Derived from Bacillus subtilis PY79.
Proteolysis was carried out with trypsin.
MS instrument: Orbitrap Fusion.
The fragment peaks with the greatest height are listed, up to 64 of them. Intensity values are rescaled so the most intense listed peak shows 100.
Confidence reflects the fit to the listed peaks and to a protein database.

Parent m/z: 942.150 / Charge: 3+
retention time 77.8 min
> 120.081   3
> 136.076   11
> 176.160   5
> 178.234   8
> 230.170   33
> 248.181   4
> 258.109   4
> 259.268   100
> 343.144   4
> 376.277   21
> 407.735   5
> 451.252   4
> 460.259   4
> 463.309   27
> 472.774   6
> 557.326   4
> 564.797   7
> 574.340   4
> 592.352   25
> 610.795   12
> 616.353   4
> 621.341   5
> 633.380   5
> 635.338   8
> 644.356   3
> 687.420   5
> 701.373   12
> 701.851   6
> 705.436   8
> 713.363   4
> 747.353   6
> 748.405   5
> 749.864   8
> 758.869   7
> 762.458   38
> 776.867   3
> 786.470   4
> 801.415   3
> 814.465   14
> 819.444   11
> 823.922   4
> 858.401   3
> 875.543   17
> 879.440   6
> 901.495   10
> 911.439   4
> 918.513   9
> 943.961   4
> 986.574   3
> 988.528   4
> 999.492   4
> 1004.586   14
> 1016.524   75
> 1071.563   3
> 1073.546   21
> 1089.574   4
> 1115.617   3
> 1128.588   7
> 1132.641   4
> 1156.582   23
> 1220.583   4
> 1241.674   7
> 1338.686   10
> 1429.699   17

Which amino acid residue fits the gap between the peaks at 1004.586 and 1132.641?
The gap amounts to 128.055; the matching residue is glutamine (Q) at residue mass 128.059.

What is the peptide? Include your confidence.
[TMT6plex]-LRGEESNGM[Oxidation]IC[Carbamidomethyl]SLQELGIESK[TMT6plex]
Confidence: probable

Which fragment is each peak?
[(230.170, "intact tag"), (376.277, "y1"), (407.735, "b5++"), (451.252, "b6++"), (463.309, "y2"), (574.340, "y3-H2O"), (592.352, "y3"), (687.420, "y4-H2O"), (705.436, "y4"), (762.458, "y5"), (786.470, "a5"), (814.465, "b5"), (875.543, "y6"), (901.495, "b6"), (986.574, "y7-H2O"), (1004.586, "y7"), (1115.617, "y8-NH3"), (1132.641, "y8")]

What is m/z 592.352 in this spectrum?
That peak, m/z 592.352, is y3: the last 3 residues (ESK), charge 1+.

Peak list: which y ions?
y1, y2, y3, y4, y5, y6, y7 and y8.

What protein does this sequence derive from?
Phenylalanine--tRNA ligase beta subunit (pheT, P17922), residues 111 to 131.

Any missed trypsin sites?
After R2; 1 in total.